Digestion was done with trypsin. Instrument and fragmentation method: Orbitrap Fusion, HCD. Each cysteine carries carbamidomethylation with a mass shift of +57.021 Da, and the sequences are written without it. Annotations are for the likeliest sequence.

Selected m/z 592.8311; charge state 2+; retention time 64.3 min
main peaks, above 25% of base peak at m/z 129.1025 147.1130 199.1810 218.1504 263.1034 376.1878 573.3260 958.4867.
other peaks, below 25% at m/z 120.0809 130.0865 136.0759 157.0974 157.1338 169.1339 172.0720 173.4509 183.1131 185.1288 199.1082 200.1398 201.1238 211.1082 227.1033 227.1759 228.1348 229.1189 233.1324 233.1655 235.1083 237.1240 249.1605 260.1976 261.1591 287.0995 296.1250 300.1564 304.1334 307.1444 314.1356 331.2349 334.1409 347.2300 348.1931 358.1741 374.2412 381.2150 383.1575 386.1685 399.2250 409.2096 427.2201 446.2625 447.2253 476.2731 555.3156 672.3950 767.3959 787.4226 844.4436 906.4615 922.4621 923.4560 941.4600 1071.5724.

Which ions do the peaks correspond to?
y1-H2O	129.1025
y1-NH3	130.0865
y1	147.1130
int NG	172.0720
int SL-H2O	183.1131
int PE-CO	199.1082
a2	199.1810
int LN-CO	200.1398
int SL	201.1238
int PE	227.1033
b2	227.1759
int LN	228.1348
y2	260.1976
int NGD	287.0995
int PES-H2O	296.1250
int PES	314.1356
y3	347.2300
b4-NH3	381.2150
int NGDV	386.1685
int PESL	427.2201
y4	476.2731
y5-H2O	555.3156
y5	573.3260
y6	672.3950
y7	787.4226
y8	844.4436
y9-NH3	941.4600
y9	958.4867
y10	1071.5724

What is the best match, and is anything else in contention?
1) ILNGDVPESLK 0.99

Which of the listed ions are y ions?
y1, y2, y3, y4, y5, y6, y7, y8, y9 and y10.

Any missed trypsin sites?
Zero missed sites.

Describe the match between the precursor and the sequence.
Calc. m/z 592.8297, error +2.4 ppm.